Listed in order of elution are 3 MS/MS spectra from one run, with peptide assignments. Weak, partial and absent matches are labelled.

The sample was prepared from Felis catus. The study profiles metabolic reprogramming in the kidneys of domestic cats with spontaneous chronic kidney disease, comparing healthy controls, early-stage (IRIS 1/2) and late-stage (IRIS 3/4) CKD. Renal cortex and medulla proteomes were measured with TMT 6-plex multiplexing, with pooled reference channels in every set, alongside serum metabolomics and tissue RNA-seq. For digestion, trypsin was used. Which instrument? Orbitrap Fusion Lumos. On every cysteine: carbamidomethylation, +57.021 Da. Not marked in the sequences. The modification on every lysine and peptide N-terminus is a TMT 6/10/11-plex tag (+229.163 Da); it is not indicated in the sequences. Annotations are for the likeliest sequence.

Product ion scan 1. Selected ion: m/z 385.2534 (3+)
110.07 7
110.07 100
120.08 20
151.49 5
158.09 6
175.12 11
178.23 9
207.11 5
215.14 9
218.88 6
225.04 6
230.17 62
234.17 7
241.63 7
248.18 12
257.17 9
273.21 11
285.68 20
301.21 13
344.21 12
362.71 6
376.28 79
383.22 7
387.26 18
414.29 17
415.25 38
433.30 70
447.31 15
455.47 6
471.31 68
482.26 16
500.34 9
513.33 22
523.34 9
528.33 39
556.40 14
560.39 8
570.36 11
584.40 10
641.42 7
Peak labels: 376.28 [y1], 433.30 [y2], 570.36 [y3], 285.68 [y3²⁺], 301.21 [b1], 414.29 [b2], 471.31 [b3], 584.40 [b4], 273.21 [a1], 556.40 [a4], 110.07 [imm. H], 230.17 [tag ion]
Suggested sequence: ALGLHGK
Assignment confidence: 0.80
Also possible: something unlisted 0.20
Neutral mass: 1152.738 Da

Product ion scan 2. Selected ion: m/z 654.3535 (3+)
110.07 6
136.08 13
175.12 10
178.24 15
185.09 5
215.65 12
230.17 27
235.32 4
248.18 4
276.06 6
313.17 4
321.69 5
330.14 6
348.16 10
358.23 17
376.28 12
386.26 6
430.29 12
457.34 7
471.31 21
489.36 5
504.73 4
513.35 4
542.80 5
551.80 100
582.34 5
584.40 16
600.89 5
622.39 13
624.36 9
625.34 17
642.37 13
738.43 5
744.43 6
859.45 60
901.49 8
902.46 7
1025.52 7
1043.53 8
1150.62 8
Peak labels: no assignments
Suggested sequence: not identified
Neutral mass: 1960.039 Da

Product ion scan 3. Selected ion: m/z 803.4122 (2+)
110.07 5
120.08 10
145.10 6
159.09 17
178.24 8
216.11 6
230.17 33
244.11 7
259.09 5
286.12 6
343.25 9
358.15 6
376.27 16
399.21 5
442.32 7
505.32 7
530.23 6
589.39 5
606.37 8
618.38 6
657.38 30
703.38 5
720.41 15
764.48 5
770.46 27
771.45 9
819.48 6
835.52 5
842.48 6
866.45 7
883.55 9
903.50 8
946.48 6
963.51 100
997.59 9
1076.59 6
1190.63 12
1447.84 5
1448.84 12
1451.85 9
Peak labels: no assignments
Suggested sequence: unknown
Neutral mass: 1604.810 Da